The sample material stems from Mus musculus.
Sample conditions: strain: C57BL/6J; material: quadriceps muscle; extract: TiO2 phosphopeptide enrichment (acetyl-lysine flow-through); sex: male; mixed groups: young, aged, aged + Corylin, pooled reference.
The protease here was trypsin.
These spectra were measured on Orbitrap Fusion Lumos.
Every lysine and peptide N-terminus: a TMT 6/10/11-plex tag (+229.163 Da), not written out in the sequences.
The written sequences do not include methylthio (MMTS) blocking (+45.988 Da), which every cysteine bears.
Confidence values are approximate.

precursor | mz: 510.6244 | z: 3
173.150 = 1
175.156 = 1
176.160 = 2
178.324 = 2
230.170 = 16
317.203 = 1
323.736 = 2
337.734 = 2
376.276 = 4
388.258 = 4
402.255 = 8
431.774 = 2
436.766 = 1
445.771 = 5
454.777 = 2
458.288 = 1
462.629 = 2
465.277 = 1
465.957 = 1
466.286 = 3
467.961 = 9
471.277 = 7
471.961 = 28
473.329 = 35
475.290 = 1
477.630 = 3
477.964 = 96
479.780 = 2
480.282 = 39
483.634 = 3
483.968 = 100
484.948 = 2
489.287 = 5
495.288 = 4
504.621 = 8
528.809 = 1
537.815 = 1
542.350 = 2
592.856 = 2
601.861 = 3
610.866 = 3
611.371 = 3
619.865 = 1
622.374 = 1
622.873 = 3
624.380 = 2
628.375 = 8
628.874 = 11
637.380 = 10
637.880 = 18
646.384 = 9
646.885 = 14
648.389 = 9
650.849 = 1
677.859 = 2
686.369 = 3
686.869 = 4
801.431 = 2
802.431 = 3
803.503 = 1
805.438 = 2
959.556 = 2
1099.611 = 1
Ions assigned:
230.170 → tag ion
317.203 → b1
337.734 → b2++
376.276 → y1
402.255 → b3++
436.766 → b4-H2O++
445.771 → b4++
473.329 → y2
477.964 → precursor-H3PO4+++
480.282 → b5-H3PO4++
504.621 → precursor-H2O+++
528.809 → b6-H3PO4++
542.350 → y3-H3PO4
803.503 → b3
959.556 → b5-H3PO4
Rank 1: SKESS(ph)PK (moderate); or SKES(ph)SPK (very weak)
The doubt is over which residue is modified.
Measured neutral mass: 1528.851 Da